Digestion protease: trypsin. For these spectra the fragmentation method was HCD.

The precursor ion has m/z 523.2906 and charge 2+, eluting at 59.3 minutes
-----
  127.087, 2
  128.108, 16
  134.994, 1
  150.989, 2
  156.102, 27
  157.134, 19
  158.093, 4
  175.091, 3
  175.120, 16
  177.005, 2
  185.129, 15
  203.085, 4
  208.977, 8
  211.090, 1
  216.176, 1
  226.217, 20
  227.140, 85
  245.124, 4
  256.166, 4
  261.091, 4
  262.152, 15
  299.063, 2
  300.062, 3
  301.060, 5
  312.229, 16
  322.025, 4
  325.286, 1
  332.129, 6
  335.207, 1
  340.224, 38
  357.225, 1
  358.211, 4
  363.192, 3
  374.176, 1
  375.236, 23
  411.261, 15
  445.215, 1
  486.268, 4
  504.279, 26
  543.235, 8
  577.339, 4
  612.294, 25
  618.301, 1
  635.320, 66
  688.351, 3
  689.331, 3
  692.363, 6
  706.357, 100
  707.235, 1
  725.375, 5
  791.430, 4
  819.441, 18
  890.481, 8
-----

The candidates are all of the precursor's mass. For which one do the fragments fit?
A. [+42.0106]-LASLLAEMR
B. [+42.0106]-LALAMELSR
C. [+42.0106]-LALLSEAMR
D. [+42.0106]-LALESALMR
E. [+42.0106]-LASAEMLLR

Select B ([+42.0106]-LALAMELSR). A count of matched b and y ions gives 5 for A, 12 for B, 7 for C, 7 for D and 5 for E.

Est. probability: 99%
Fragment matches: 706.357 y6 | 227.140 b2 | 635.320 y5 | 340.224 b3 | 156.102 b1 | 504.279 y4 | 375.236 y3 | 157.134 internal AL-CO | 819.441 y7 | 312.229 a3 | 175.120 y1 | 128.108 a1 | 411.261 b4 | 185.129 internal AL | 262.152 y2 | 890.481 y8 | 332.129 internal AME | 158.093 y1-NH3 | 261.091 internal ME | 245.124 y2-NH3 | 486.268 y4-H2O | 256.166 internal ALA | 358.211 y3-NH3 | 203.085 internal AM | 688.351 y6-H2O | 175.091 internal AM-CO | 689.331 y6-NH3 | 374.176 internal MEL | 445.215 internal LAME | 357.225 y3-H2O